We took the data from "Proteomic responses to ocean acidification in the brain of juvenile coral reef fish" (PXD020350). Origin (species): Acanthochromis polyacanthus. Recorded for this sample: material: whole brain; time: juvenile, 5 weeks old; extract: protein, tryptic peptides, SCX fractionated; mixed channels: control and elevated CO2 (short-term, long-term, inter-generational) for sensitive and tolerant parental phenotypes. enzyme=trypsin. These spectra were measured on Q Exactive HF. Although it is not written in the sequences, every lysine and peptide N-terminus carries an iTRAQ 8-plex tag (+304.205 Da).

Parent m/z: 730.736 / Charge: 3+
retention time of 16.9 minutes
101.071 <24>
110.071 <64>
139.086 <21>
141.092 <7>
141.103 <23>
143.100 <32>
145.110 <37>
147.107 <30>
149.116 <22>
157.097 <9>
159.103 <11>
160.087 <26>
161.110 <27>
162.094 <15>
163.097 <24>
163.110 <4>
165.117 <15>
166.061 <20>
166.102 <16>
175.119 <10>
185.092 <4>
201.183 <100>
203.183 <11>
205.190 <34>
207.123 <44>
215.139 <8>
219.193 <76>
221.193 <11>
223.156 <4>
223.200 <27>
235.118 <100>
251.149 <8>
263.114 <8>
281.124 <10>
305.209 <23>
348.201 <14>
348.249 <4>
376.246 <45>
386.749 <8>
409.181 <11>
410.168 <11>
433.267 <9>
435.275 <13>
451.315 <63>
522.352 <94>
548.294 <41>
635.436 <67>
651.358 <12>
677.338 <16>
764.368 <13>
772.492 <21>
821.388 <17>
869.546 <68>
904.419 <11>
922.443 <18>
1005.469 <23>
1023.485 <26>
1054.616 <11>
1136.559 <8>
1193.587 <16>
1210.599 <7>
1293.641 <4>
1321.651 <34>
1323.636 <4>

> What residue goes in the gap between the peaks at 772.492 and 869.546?
Gap: 97.054 | Match: proline (P) | Residue mass: 97.053

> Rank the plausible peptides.
1) AGDESGTTLGQPHLAK | 99%

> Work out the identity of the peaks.
235.118: int PH, 522.352: y2, 869.546: y5, 635.436: y3, 110.071: imm. H, 451.315: y1, 376.246: b1, 207.123: int PH-28, 548.294: b3, 1321.651: b11, 1023.485: b8, 101.071: imm. Q, 1005.469: b8-18, 305.209: intact tag, 772.492: y4, 922.443: b7, 821.388: b6, 1193.587: b10, 677.338: b4, 348.201: int PHL, 764.368: b5, 435.275: y5^2, 1054.616: y7, 904.419: b7-18, 433.267: b2, 1136.559: b9, 215.139: int TL, 251.149: int HL, 386.749: y4^2, 223.156: int HL-28, 348.249: a1

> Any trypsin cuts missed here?
Count: 0.

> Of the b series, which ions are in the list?
b1, b2, b3, b4, b5, b6, b7, b8, b9, b10 and b11.

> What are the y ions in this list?
y1, y2, y3, y4, y5 and y7.

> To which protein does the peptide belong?
protein-synthesizing GTPase (A0A3Q1FXD6), residues 2 to 17 (shared; other genes: 1).